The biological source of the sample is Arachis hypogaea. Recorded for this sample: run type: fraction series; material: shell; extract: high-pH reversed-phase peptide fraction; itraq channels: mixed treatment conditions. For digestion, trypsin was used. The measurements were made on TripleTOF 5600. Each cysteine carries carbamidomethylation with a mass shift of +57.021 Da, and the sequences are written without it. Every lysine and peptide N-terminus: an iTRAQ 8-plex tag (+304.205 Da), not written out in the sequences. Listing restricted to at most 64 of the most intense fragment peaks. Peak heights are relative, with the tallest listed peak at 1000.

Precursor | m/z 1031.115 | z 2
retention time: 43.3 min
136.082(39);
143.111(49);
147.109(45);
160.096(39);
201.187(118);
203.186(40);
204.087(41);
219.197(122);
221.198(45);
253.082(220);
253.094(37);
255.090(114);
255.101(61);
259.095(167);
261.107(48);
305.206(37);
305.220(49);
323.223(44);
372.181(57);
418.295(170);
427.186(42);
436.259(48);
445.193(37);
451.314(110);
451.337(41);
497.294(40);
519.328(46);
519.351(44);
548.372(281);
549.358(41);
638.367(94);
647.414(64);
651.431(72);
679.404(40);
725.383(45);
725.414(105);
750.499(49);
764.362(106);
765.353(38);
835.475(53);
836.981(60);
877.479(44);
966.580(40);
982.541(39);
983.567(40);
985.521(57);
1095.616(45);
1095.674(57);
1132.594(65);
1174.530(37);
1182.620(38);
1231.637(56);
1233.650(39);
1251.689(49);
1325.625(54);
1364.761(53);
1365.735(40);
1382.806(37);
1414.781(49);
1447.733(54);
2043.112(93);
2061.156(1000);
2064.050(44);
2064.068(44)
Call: LTQSTFLSSLMPK
Confidence: 0.99
Runners-up: -
Monoisotopic mass: 2060.1801 Da
Bonds covered: 9 of 12
Precursor neutral mass: 2060.215 Da
Residues the ladder does not order: S4-T5, S8-L10
Peak labels:
b1 418.295
y1 451.314
b2 519.351
y2 548.372
y3 679.404
b5 835.475
b6 982.541
b7 1095.616
b9-H2O 1251.689
b10-H2O 1364.761
b10-NH3 1365.735
y10 1414.781